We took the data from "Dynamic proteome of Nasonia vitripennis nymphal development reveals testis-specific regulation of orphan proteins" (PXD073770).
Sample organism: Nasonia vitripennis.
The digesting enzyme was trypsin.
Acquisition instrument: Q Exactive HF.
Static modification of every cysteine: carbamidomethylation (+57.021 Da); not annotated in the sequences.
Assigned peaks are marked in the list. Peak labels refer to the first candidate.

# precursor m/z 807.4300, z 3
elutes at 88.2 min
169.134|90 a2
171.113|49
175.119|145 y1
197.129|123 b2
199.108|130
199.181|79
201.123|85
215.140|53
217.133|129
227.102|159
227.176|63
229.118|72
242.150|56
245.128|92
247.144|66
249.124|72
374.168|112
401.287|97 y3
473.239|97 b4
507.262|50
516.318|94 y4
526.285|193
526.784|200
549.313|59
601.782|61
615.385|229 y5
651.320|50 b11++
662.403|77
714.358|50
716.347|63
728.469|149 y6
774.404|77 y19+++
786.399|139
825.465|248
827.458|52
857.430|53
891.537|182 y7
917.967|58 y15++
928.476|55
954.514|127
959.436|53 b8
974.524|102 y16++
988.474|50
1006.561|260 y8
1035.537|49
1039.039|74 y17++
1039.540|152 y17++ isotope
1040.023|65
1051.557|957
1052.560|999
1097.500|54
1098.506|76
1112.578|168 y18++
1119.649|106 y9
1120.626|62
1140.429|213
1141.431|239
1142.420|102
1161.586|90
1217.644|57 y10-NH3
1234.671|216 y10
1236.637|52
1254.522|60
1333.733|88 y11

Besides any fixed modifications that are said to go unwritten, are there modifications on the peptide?
None to report.

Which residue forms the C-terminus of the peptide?
Residue: arginine (R).

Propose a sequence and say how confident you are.
VPFEIEEDKVDIDYLVDILR [90%]